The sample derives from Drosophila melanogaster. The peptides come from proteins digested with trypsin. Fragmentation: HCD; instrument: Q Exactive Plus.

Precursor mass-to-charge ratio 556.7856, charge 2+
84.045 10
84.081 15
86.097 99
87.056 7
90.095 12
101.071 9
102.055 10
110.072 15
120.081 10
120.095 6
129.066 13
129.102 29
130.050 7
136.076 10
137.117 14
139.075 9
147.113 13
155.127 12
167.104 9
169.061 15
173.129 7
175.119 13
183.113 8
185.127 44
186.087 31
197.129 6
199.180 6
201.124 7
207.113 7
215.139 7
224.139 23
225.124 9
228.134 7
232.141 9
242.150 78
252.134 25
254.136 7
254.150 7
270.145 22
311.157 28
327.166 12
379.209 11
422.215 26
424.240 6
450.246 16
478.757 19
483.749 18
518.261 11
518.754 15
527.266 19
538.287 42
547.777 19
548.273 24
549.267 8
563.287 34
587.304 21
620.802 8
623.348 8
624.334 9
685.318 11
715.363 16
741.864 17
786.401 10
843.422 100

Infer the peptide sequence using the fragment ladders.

The precursor ion at m/z 556.7856 carries charge 2+, so its neutral mass is 1111.557 Da.

The y series goes from the C-terminus, and its starting value is water plus a proton (19.018):
y1 175.119: +156.101 = R
y2 232.141: +57.022 = G
y3 379.209: +147.068 = F
y4 450.246: +71.037 = A
y5 587.304: +137.058 = H
y6 715.363: +128.059 = Q
y7 786.401: +71.038 = A
y8 843.422: +57.021 = G
Mass difference, last y ion to MH+: 269.14 = residues left unassigned

From the N-terminus, the b series, with one proton (1.007) as its origin:
b? 270.145: +269.138 = residues left unassigned
b? 327.166: +57.021 = G

Together the steps give (269.138 Da)GAQHAFGR, with each open stretch written as its mass.

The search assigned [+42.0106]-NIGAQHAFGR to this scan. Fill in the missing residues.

269.138 = [+42.0106]-NI (calculated 269.138)
Peptide mass: 1111.552 Da (calculated).

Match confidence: 85%
Peaks accounted for:
mz,ion
175.119,y1
232.141,y2
379.209,y3
450.246,y4
587.304,y5
715.363,y6
786.401,y7
843.422,y8
422.215,y8(2+)
478.757,y9(2+)
270.145,b2
327.166,b3
252.134,b2-H2O
129.066,a1
242.150,a2
547.777,p-H2O(2+)
548.273,p-NH3(2+)
84.045,immonium Q-NH3
86.097,immonium L/I
87.056,immonium N
101.071,immonium Q
110.072,immonium H
120.081,immonium F